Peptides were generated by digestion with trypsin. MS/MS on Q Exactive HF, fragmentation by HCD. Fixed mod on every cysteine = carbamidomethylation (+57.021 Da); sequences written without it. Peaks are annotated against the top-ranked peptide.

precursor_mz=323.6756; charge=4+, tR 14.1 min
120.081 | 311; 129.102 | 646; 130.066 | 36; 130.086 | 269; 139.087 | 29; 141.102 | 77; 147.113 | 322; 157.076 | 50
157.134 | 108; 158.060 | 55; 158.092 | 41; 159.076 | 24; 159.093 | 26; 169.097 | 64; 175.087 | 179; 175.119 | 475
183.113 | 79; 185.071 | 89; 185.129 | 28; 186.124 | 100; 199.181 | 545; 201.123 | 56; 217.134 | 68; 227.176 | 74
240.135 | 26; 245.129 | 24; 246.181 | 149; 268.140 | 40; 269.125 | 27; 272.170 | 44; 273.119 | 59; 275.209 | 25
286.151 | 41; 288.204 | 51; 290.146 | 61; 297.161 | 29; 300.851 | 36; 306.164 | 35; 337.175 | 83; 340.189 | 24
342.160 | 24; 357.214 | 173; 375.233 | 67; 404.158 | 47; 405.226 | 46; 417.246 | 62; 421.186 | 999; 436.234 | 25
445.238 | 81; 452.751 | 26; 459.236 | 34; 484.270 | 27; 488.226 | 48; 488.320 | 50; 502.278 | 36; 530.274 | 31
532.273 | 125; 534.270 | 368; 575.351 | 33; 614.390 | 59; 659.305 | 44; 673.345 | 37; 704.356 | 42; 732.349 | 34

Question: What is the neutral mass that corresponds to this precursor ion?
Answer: 1290.673 Da [(m/z − 1.00728) × 4].

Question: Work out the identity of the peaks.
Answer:
147.113 → y1
246.181 → y2
452.751 → y7(2+)
186.124 → b2
673.345 → b5
337.175 → b5(2+)
459.236 → b7(2+)
129.102 → y1-H2O
130.086 → y1-NH3
357.214 → y3-H2O
169.097 → b2-NH3
488.226 → int. W[Oxidation]ER
530.274 → int. ERPF
120.081 → immonium F
159.093 → immonium W

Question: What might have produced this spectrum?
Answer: GKW[Oxidation]ERPFEVK
Certainty: good, 90%
Next best: -

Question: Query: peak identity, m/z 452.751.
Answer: m/z 452.751 corresponds to y7(2+), i.e. the last 7 residues (ERPFEVK), charge 2+.